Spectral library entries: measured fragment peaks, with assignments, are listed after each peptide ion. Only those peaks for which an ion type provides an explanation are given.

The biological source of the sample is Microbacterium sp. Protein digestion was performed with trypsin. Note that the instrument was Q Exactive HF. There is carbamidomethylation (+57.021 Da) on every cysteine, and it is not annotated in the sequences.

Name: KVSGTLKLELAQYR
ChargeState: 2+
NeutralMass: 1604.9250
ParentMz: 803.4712
m_z: [1477.849, 1378.772, 1291.736, 1234.724, 1133.677, 1020.583, 956.575, 892.491, 779.402, 714.448, 650.366, 586.358, 568.350, 558.362, 537.279, 466.242, 455.263, 359.196, 321.157, 246.109, 228.172, 228.097, 200.177, 175.119, 136.076]
height: [10, 75, 28, 12, 48, 84, 7, 100, 55, 27, 30, 10, 6, 10, 28, 8, 6, 9, 7, 11, 10, 8, 8, 42, 19]
ann: ["y13", "y12", "y11", "y10", "y9", "y8", "b9", "y7", "y6", "b7", "y5", "b6", "b6-H2O", "a6", "y4", "y3", "b5-H2O", "int SGTL", "y2-NH3", "int SGT", "b2", "int SGT-H2O", "a2", "y1", "immonium Y"]
Confidence in the match: 99%

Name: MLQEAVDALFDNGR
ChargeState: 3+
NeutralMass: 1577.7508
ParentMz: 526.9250
m_z: [787.359, 721.364, 608.280, 461.208, 346.185, 329.148, 258.109, 245.131, 217.137, 175.120, 120.081]
height: [7, 8, 100, 56, 61, 21, 9, 6, 20, 7, 100]
ann: ["b7", "y6", "y5", "y4", "y3", "int QEA", "int QE", "b2", "a2", "y1", "immonium F"]
Confidence in the match: 99%

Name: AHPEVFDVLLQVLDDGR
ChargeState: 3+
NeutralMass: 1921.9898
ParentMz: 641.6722
m_z: [1008.517, 915.479, 895.433, 802.403, 796.361, 785.383, 674.349, 575.276, 462.191, 347.168, 242.151, 232.141, 209.103, 175.118]
height: [29, 24, 68, 39, 35, 21, 74, 69, 20, 64, 26, 100, 20, 23]
ann: ["b9", "y8", "b8", "y7", "b7", "y7-NH3", "y6", "y5", "y4", "y3", "int LQ", "y2", "b2", "y1"]
Confidence in the match: 99%

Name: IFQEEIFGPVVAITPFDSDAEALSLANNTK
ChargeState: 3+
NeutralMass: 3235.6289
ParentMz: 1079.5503
m_z: [1794.874, 1793.860, 1693.829, 1692.814, 1675.791, 1330.709, 1160.608, 1131.590, 1061.550, 1060.562, 964.478, 931.523, 907.449, 860.482, 760.387, 747.402, 660.372, 647.308, 562.216, 547.285, 518.263, 476.246, 387.155, 372.177, 362.202, 360.154, 286.178, 276.135, 261.161, 254.149, 233.165]
height: [27, 16, 100, 73, 12, 13, 14, 30, 11, 26, 28, 47, 11, 28, 34, 77, 36, 42, 35, 60, 11, 34, 23, 13, 14, 29, 10, 16, 12, 11, 27]
ann: ["y17 M+1", "y17", "y16 M+1", "y16", "y16-NH3", "b12", "b10", "y11", "b9", "y10", "b8", "y9", "b7", "y8", "b6", "y7", "y6", "b5", "int PFDSD", "y5", "b4", "y4", "int QEE", "int EEI", "y3", "int PFD", "int AIT", "int FQ", "b2", "int GPV", "a2"]
Confidence in the match: 99%

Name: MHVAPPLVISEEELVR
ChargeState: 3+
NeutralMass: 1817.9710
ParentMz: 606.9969
m_z: [974.514, 861.436, 845.473, 774.402, 746.401, 645.358, 536.267, 516.312, 439.212, 407.264, 387.268, 368.174, 274.187, 269.107, 217.081, 189.087, 175.119]
height: [51, 100, 54, 36, 55, 43, 16, 14, 54, 18, 11, 16, 15, 18, 43, 17, 74]
ann: ["y8", "y7", "b8", "y6", "b7", "y5", "b5", "y4", "b4", "int PPLV", "y3", "b3", "y2", "b2", "int SE", "int SE-CO", "y1"]
Confidence in the match: 99%